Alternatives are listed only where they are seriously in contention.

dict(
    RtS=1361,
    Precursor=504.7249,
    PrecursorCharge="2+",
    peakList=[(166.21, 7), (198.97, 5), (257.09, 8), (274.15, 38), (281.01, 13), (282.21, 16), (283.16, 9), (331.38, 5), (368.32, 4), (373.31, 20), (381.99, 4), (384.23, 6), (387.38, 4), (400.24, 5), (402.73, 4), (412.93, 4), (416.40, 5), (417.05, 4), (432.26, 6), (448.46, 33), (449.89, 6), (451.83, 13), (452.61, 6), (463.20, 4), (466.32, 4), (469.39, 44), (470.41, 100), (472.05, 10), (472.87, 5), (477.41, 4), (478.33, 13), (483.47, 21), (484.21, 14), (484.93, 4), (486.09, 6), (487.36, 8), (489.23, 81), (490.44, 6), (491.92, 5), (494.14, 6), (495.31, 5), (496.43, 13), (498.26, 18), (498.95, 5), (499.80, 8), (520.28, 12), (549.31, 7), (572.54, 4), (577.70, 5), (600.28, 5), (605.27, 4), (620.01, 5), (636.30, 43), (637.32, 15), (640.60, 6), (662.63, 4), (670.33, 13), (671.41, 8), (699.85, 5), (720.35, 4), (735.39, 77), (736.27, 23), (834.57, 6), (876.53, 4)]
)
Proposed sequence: IC(cam)VM(ox)GPC(cam)R (high)
Formula: C39H69N13O12S3
Theoretical neutral mass: 1007.4351 Da
Precursor error: +0.2 ppm
Intensity explained: 41%
Backbone bonds with an ion: 5 of 7
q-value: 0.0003
Observed mass: 1007.435 Da
Residues whose order the peaks leave open: P6-R8
Annotated peaks:
* 489.23 = y4
* 735.39 = y6
* 636.30 = y5
* 274.15 = b2
* 448.46 = y7^2+
* 736.27 = y6 13C
* 373.31 = b3
* 637.32 = y5 13C
* 520.28 = b4
* 549.31 = a5
* 432.26 = y3

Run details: Sample species: Eubacterium limosum. The sample: strain: ATCC 8486; genome: CP019962.1; material: cells; treatment: gamma-butyrobetaine as growth substrate; dose: 50 mM; medium: defined anaerobic low salt medium. Digestion was done with trypsin. The instrument was Orbitrap Fusion. Low-resolution MS/MS; allow 0.5 m/z on fragment masses.